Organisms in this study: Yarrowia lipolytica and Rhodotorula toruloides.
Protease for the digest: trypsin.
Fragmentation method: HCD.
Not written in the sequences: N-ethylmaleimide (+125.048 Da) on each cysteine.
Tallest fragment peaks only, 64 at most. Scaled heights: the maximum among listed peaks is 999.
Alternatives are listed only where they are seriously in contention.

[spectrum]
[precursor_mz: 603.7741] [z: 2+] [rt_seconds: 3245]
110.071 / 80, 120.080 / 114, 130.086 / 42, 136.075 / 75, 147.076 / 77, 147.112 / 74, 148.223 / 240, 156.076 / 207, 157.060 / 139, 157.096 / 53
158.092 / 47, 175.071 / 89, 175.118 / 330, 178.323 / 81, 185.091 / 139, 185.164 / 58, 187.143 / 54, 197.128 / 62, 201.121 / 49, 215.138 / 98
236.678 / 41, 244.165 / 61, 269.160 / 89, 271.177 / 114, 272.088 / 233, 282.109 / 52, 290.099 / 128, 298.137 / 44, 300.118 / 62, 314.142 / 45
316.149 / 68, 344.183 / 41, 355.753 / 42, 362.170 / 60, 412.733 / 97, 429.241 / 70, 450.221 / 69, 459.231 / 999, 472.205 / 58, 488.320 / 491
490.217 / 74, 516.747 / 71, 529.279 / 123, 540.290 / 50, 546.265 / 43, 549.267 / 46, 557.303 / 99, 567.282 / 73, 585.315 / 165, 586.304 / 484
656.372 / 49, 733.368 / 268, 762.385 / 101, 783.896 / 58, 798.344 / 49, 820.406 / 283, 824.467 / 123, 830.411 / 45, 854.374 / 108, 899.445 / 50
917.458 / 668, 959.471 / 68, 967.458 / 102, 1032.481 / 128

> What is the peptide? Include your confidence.
SSDPSFGPYLH
Confidence: 0.99
Also possible: none

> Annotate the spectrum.
y8²⁺ = 459.23, y8 = 917.46, y5 = 586.30, y7 = 820.41, y6 = 733.37, b3-H2O = 272.09, y1 = 156.08, b2-H2O = 157.06, int(PS) = 185.09, y9 = 1032.48, b3 = 290.10, y4 = 529.28, immonium F = 120.08, b2 = 175.07, y2 = 269.16, immonium H = 110.07, a2 = 147.08, immonium Y = 136.08, y9²⁺ = 516.75, y8-H2O²⁺ = 450.22, int(SDP) = 300.12, int(PS-CO) = 157.10, int(SDP-H2O) = 282.11, y8-H2O = 899.45

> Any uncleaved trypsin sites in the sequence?
No missed cleavages.